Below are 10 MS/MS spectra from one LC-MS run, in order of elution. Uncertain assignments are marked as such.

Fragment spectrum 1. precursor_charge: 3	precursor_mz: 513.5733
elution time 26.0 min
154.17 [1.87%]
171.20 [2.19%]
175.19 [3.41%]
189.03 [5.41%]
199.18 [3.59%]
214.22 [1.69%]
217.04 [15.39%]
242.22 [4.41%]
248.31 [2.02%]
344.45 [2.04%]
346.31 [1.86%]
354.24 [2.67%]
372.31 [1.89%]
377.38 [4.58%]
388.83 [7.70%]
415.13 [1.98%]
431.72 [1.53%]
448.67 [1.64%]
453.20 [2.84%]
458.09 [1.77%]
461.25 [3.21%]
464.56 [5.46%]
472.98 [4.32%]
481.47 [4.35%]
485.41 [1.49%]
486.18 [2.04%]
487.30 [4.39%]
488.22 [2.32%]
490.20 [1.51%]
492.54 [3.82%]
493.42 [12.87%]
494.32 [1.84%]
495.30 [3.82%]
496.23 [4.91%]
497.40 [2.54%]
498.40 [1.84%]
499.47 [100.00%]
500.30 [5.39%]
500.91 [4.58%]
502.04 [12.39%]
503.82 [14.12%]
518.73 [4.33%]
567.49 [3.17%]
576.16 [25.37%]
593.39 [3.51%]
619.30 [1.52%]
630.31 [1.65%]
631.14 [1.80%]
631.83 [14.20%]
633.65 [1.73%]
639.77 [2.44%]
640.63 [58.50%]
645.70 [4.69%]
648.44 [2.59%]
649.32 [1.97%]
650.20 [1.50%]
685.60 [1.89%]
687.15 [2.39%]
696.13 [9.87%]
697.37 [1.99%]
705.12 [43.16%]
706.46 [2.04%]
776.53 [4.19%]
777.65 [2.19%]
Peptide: [Carbamyl]-SEEDMKGSEDLKK, favoured; else SEEDMK[Carbamyl]GSEDLKK, outside chance
Peaks accounted for under the best match: 640.63 y11++ | 705.12 y12++ | 503.82 b4 | 576.16 b10++

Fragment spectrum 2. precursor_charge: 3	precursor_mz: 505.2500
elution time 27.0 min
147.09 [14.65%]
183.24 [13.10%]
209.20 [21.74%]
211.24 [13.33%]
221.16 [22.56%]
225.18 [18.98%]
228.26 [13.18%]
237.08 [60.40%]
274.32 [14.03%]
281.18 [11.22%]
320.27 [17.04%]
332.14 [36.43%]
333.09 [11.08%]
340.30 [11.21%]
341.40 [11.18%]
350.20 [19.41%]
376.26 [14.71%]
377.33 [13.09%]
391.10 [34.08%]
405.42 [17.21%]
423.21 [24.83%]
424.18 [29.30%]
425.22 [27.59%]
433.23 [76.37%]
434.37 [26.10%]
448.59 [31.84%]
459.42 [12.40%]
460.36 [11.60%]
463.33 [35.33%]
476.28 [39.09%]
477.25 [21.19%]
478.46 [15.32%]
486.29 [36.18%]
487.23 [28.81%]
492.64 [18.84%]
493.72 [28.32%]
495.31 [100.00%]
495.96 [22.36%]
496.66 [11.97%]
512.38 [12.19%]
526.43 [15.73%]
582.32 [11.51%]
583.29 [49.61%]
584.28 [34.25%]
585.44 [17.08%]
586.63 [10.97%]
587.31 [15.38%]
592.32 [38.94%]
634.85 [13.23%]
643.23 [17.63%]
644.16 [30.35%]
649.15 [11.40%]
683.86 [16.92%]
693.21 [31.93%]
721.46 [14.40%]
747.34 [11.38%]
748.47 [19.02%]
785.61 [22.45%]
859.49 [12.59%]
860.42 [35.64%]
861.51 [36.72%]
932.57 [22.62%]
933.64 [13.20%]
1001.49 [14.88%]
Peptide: KVLGN[Ammonia-loss]PSNEEMNAK, favoured; else KVLGNPSN[Ammonia-loss]EEMNAK, outside chance
Peaks accounted for under the best match: 147.09 y1 | 332.14 y3 | 463.33 y4 | 721.46 y6 | 587.31 y11++ | 644.16 y12++ | 693.21 y13++ | 228.26 b2 | 495.31 b5 | 340.30 b7++ | 526.43 b10++ | 649.15 b12++ | 1001.49 y9-H2O | 592.32 y5 or b6

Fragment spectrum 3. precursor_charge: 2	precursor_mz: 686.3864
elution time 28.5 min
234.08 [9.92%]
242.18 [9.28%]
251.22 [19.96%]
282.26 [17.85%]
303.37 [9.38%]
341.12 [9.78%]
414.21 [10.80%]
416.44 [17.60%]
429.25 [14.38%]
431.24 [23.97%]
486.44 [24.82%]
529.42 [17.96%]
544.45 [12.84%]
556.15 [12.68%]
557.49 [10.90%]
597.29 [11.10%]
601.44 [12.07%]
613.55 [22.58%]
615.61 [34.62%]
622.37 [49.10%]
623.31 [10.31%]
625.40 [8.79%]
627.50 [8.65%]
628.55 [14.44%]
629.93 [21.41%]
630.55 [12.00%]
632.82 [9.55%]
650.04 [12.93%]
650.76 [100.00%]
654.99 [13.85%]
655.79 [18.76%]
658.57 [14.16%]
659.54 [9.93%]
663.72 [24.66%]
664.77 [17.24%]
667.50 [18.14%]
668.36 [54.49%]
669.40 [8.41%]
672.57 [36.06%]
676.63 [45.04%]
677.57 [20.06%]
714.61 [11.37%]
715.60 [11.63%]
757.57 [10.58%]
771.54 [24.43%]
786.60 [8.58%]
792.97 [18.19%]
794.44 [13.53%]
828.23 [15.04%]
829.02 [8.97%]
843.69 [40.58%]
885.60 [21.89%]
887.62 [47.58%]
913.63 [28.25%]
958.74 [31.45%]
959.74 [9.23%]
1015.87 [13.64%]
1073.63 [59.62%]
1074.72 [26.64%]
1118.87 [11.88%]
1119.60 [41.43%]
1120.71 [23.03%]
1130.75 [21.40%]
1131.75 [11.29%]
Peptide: [Carbamidomethyl]-LKDDEVAQLRK, uncertain; else LK[Carbamidomethyl]DDEVAQLRK, outside chance; else LKD[Carbamidomethyl]DEVAQLRK, outside chance
Peaks accounted for under the best match: 303.37 y2 | 416.44 y3 | 544.45 y4 | 615.61 y5 | 714.61 y6 | 843.69 y7 | 958.74 y8 | 1073.63 y9 | 601.44 y10++ | 414.21 b3 | 529.42 b4 | 658.57 b5 | 757.57 b6 | 282.26 b2-NH3 | 959.74 y8 iso1 | 1074.72 y9 iso1

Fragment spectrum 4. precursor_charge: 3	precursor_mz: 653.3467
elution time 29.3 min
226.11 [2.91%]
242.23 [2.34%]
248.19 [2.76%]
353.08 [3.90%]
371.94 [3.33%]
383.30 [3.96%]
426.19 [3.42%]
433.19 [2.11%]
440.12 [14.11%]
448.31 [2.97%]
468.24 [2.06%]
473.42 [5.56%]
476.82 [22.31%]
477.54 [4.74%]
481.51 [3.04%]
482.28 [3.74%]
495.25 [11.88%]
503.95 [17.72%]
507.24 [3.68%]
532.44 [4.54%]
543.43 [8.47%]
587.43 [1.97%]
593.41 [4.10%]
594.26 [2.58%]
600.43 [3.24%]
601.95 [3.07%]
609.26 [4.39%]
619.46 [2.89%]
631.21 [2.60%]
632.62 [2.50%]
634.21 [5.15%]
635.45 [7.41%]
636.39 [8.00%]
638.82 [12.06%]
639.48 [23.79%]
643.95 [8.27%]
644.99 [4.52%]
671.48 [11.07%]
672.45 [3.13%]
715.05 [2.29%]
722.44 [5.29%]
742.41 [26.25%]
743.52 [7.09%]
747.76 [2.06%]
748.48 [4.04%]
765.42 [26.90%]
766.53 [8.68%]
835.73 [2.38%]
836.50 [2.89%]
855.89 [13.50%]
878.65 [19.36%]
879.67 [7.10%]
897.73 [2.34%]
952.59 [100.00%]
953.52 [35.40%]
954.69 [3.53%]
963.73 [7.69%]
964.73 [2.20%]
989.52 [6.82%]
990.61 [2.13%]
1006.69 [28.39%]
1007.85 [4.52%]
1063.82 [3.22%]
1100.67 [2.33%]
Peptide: [Carbamyl]-KGQHAAEIQPLAQSHATK, uncertain; else K[Carbamyl]GQHAAEIQPLAQSHATK, outside chance
Peaks accounted for under the best match: 248.19 y2 | 543.43 y5 | 671.48 y6 | 742.41 y7 | 952.59 y9 | 476.82 y9++ | 636.39 b6 | 765.42 b7 | 878.65 b8 | 440.12 b8++ | 1006.69 b9 | 503.95 b9++ | 619.46 b6-NH3 | 748.48 b7-NH3 | 495.25 b9-H2O++ or b9-NH3++ | 855.89 b16++ or y8 | 672.45 y6 iso1 | 743.52 y7 iso1 | 766.53 b7 iso1 | 879.67 b8 iso1 | 953.52 y9 iso1 | 1007.85 b9 iso1

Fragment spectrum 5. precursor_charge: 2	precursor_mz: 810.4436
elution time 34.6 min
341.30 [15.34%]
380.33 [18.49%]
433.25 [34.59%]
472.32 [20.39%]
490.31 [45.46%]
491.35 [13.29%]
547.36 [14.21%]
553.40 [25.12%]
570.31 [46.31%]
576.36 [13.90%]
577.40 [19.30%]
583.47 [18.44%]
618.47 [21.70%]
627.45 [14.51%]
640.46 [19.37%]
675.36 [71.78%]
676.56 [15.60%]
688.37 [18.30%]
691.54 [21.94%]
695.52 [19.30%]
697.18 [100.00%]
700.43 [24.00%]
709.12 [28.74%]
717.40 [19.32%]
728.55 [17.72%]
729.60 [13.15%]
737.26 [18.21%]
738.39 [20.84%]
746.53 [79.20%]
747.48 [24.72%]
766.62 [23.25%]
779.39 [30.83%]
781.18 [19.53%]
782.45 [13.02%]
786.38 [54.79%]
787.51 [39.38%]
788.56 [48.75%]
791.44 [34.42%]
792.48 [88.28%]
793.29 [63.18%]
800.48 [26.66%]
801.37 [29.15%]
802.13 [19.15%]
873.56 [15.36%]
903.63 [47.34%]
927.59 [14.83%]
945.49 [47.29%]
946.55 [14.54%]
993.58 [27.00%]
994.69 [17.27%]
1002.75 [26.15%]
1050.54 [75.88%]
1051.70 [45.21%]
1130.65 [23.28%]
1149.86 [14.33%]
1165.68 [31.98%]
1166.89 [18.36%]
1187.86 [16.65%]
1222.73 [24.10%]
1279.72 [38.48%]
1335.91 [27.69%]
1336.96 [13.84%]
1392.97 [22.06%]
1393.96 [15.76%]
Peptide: no confident match

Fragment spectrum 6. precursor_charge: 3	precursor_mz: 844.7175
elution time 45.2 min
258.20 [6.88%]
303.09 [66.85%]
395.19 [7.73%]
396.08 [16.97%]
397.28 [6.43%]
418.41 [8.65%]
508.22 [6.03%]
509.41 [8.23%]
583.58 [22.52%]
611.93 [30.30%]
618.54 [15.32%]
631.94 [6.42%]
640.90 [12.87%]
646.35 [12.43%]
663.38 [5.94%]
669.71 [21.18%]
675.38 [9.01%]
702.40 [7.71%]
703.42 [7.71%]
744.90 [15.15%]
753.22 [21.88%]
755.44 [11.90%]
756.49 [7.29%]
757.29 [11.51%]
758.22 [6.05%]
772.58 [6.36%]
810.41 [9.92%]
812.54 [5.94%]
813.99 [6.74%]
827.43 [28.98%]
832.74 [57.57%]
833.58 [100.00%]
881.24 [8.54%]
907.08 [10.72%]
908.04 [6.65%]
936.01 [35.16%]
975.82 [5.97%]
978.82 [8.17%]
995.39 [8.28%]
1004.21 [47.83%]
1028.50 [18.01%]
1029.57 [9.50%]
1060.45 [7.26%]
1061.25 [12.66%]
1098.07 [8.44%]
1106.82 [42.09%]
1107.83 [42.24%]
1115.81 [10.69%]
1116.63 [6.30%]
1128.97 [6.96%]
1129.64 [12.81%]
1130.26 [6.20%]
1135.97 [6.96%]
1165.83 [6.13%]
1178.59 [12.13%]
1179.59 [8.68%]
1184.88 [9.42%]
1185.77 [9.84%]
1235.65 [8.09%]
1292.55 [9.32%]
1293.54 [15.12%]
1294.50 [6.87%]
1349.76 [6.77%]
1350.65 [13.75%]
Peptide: QFHLH[Carbamidomethyl]WGSSDDHGSEHTVDGVK, outside chance; else QFHLHWGSSDDH[Carbamidomethyl]GSEHTVDGVK, outside chance; else QFHLHWGSSD[Carbamidomethyl]DHGSEHTVDGVK, outside chance; else QFHLHWGSSDDHGSEH[Carbamidomethyl]TVDGVK, outside chance
Peaks accounted for under the best match: 303.09 y3 | 418.41 y4 | 618.54 y6 | 755.44 y7 | 1028.50 y10 | 583.58 y11++ | 640.90 y12++ | 813.99 y16++ | 907.08 y17++ | 1004.21 y18++ | 669.71 y18+++ | 1060.45 y19++ | 1128.97 y20++ | 1115.81 b19++ | 631.94 y12-H2O++ | 258.20 b2-H2O | 395.19 b3-H2O | 396.08 b3-NH3 | 508.22 b4-H2O | 509.41 b4-NH3 | 702.40 b5-H2O | 703.42 b5-NH3 | 1235.65 b10-NH3 | 675.38 b11-H2O++ | 772.58 b13-H2O++ | 1106.82 b19-H2O++ | 753.22 b12++ or y20+++ | 756.49 y7 iso1 | 1029.57 y10 iso1

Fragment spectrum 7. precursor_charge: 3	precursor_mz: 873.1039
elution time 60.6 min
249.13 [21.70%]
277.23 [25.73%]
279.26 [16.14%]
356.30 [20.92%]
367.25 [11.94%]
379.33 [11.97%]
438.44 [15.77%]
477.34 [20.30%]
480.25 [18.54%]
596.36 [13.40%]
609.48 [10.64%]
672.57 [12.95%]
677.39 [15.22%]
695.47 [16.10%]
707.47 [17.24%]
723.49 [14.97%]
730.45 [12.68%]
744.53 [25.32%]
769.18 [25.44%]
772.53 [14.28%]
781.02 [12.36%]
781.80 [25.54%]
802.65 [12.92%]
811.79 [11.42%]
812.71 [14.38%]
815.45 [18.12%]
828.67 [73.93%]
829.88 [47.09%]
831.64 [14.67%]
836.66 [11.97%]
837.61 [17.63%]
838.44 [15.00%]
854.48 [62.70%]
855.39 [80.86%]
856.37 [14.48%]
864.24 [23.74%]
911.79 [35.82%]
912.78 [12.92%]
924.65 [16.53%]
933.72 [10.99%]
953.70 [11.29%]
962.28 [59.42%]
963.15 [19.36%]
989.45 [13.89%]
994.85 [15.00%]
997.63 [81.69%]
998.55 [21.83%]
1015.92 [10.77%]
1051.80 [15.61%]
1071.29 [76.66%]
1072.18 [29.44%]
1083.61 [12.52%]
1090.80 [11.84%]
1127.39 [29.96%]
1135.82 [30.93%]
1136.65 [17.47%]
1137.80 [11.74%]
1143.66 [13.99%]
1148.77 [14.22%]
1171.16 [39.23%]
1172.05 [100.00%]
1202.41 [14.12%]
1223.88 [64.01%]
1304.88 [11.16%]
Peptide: YLAEFATGNDRK[Carbamidomethyl]EAAENSLVAYK, outside chance; else YLAEFATGND[Carbamidomethyl]RKEAAENSLVAYK, outside chance; else YLAEFATGNDRKE[Carbamidomethyl]AAENSLVAYK, outside chance
Peaks accounted for under the best match: 480.25 y4 | 911.79 y16++ | 962.28 y17++ | 997.63 y18++ | 1071.29 y19++ | 1135.82 y20++ | 1171.16 y21++ | 277.23 b2 | 477.34 b4 | 695.47 b6 | 812.71 b14++ | 677.39 b6-H2O | 249.13 a2 | 596.36 a5

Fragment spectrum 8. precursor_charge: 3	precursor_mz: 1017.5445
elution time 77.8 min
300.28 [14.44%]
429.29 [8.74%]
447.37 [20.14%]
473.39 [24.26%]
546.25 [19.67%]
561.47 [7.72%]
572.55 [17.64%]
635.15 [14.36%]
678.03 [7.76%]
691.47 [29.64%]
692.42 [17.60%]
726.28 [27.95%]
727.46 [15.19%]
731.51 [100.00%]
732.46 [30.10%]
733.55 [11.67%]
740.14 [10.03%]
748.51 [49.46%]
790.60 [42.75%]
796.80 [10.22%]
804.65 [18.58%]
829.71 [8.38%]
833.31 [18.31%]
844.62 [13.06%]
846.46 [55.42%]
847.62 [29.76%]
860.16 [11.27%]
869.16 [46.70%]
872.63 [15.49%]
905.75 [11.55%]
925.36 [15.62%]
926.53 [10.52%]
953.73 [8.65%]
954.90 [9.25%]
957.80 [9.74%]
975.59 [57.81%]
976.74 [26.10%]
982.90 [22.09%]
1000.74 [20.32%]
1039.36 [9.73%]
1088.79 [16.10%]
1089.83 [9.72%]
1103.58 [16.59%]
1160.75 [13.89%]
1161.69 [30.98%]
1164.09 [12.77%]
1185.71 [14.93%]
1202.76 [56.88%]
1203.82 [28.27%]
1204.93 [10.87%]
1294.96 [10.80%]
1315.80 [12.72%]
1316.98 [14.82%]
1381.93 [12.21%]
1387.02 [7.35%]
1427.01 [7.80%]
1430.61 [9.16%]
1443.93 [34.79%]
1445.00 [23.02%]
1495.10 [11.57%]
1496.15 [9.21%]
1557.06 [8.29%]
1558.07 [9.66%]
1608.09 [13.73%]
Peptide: FRGHLDNISNNLLIGAINIEN[Deamidated]GKANSVR, probable
Peaks accounted for: 546.25 y5 | 731.51 y7 | 846.46 y8 | 975.59 y9 | 1088.79 y10 | 1202.76 y11 | 1315.80 y12 | 1387.02 y13 | 1443.93 y14 | 1557.06 y15 | 726.28 b6 | 953.73 b8 | 635.15 b11++ | 1381.93 b12 | 691.47 b12++ | 1608.09 b14 | 804.65 b14++ | 833.31 b15++ | 925.36 b17++ | 1103.58 b20++ | 1160.75 b21++ | 1185.71 y11-NH3 | 1427.01 y14-NH3 | 727.46 b6 iso1 | 732.46 y7 iso1 | 847.62 y8 iso1 | 976.74 y9 iso1 | 1089.83 y10 iso1 | 1203.82 y11 iso1 | 1445.00 y14 iso1 | 1558.07 y15 iso1

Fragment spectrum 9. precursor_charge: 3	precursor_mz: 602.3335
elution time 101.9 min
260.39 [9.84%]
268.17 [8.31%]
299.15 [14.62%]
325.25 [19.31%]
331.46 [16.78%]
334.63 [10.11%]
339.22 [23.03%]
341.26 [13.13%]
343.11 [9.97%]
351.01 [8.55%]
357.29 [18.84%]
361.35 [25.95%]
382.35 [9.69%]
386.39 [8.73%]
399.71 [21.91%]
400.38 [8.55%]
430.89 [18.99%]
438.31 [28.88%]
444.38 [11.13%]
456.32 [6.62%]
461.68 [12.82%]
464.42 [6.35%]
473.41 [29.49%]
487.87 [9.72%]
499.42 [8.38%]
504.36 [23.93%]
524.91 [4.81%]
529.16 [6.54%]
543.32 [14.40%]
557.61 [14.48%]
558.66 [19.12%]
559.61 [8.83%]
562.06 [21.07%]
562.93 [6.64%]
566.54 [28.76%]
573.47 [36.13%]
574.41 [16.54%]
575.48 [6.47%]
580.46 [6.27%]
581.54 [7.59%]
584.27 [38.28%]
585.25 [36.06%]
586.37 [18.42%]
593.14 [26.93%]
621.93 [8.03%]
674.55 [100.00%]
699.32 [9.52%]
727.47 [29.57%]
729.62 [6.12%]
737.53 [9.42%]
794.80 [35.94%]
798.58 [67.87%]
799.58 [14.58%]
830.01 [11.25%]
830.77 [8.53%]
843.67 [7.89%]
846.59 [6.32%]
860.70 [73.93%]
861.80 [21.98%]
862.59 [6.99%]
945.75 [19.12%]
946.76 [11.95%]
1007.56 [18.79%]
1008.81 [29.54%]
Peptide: LK[Carbamidomethyl]AEEVAFWTELLAK, uncertain; else [Carbamidomethyl]-LKAEEVAFWTELLAK, outside chance; else LKAE[Carbamidomethyl]EVAFWTELLAK, outside chance
Peaks accounted for under the best match: 331.46 y3 | 444.38 y4 | 573.47 y5 | 674.55 y6 | 860.70 y7 | 430.89 y7++ | 504.36 y8++ | 846.59 y14++ | 499.42 b4 | 727.47 b6 | 798.58 b7 | 945.75 b8 | 473.41 b8++ | 566.54 b9++ | 794.80 b13++ | 830.01 b14++ | 843.67 y7-NH3 | 580.46 y10-H2O++ | 464.42 b8-H2O++ | 557.61 b9-H2O++ | 574.41 y5 iso1 | 799.58 b7 iso1 | 861.80 y7 iso1 | 946.76 b8 iso1

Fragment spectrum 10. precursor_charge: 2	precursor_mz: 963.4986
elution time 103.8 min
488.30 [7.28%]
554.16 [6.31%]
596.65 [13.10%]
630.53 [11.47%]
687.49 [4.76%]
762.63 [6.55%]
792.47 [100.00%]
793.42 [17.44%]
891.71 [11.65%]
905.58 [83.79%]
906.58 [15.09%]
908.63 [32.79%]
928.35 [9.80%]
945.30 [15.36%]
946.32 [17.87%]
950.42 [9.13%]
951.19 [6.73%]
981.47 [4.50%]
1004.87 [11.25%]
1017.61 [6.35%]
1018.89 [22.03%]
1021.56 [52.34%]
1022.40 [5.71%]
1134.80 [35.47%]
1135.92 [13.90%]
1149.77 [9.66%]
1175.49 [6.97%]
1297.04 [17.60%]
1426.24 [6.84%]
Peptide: [Carbamidomethyl]-LAMQEFMILPVGASSFK, uncertain; else LAM[Carbamidomethyl]QEFMILPVGASSFK, outside chance; else LAMQE[Carbamidomethyl]FMILPVGASSFK, outside chance
Peaks accounted for under the best match: 596.65 y6 | 792.47 y8 | 905.58 y9 | 1018.89 y10 | 1149.77 y11 | 1297.04 y12 | 630.53 b5 | 908.63 b7 | 1021.56 b8 | 1134.80 b9 | 891.71 b7-NH3 | 1004.87 b8-NH3 | 793.42 y8 iso1 | 906.58 y9 iso1 | 1022.40 b8 iso1 | 1135.92 b9 iso1

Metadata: The biological source of the sample is Mus musculus. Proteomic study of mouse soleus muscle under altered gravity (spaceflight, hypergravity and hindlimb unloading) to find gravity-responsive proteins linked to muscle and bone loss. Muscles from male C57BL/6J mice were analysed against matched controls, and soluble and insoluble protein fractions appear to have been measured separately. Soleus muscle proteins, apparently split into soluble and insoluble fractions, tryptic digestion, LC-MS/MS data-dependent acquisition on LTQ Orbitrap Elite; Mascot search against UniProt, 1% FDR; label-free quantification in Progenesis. Recorded for this sample: strain: C57BL/6J; material: soleus muscle; treatment: spaceflight. Protease used: trypsin. Acquisition instrument: LTQ Orbitrap Elite. Fragment m/z values are accurate only to about 0.5.